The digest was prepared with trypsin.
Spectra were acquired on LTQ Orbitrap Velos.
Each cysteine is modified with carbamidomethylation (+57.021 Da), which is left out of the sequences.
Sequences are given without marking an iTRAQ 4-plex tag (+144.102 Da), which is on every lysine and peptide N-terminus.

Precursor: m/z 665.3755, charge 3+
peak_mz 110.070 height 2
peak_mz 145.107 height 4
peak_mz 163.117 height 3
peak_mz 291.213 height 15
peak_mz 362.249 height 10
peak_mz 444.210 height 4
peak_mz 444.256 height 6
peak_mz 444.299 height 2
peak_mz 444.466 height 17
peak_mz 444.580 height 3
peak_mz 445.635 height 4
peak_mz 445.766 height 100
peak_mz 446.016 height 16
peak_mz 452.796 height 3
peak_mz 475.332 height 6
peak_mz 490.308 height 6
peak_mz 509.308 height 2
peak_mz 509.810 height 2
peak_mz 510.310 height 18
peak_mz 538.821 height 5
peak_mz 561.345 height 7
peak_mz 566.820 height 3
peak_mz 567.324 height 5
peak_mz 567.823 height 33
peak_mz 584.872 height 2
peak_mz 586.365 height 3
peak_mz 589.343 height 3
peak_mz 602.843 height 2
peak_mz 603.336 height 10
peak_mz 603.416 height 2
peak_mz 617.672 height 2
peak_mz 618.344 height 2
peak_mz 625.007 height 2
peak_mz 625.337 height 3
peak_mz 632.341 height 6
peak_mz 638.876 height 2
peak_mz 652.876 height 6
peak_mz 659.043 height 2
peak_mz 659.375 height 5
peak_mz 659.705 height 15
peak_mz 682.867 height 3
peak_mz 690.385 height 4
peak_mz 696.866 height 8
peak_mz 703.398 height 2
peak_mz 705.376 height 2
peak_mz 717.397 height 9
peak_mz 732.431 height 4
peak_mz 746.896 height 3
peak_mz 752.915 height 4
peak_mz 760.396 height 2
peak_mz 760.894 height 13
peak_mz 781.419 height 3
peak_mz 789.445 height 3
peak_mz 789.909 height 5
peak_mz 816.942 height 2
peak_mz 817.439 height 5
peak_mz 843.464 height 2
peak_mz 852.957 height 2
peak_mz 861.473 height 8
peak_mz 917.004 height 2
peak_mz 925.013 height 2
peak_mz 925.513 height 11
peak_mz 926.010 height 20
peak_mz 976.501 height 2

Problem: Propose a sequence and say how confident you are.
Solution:
  KGSGKGEEVEAGAAK (probable, 90%)

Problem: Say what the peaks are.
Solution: 291.213 is y1 | 362.249 is y2 | 490.308 is y4 | 561.345 is y5 | 690.385 is y6 | 789.445 is y7 | 538.821 is b7 2+ | 603.336 is b8 2+ | 652.876 is b9 2+ | 717.397 is b10 2+ | 752.915 is b11 2+ | 781.419 is b12 2+ | 816.942 is b13 2+ | 843.464 is b14-H2O 2+ | 659.375 is precursor-H2O 3+ | 659.705 is precursor-NH3 3+ | 145.107 is whole tag